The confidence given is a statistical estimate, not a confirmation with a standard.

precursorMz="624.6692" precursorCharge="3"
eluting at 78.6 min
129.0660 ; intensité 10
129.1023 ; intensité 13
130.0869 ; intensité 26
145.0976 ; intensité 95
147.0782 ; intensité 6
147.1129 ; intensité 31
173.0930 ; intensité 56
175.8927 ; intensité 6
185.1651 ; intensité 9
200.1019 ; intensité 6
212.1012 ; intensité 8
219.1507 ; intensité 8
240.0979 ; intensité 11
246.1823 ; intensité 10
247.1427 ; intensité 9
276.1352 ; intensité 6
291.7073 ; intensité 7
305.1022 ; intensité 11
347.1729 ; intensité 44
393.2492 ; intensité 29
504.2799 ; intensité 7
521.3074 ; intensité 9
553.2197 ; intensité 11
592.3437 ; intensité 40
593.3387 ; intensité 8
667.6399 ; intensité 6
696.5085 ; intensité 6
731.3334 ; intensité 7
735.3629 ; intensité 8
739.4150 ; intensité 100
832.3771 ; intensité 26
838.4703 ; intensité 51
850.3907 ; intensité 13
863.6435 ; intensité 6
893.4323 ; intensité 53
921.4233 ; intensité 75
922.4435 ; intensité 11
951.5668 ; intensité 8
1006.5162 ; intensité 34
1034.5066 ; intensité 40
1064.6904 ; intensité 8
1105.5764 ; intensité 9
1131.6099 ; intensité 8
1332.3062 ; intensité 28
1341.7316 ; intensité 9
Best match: TAEQTPLSALVFAQFVK plus a sodium ion in place of a proton (+21.982 Da), site not determined 90%
Protein: Aldehyde dehydrogenase (SMACR_08869, A0A8S8ZEQ2); Species: Sordaria macrospora; Measured neutral mass: 1870.986 Da
Ions assigned:
y1-H2O: 129.1023
y1-NH3: 130.0869
a2: 145.0976
y1: 147.1129
b2: 173.0930
internal AQ: 200.1019
internal VF-CO: 219.1507
y2: 246.1823
internal VF: 247.1427
internal QF: 276.1352
internal FAQ: 347.1729
y3: 393.2492
y4-NH3: 504.2799
y4: 521.3074
b5: 553.2197
y5: 592.3437
y6: 739.4150
b8-H2O: 832.3771
y7: 838.4703
b8: 850.3907
a9: 893.4323
b9: 921.4233
y8: 951.5668
a10: 1006.5162
b10: 1034.5066

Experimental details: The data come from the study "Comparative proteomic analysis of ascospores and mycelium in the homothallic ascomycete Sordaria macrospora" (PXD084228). The specimen is from Sordaria macrospora. Experimental condition: genotype: wild type; medium: SWG medium. Protease used: trypsin. Fragmentation by HCD; spectra measured on Q Exactive HF.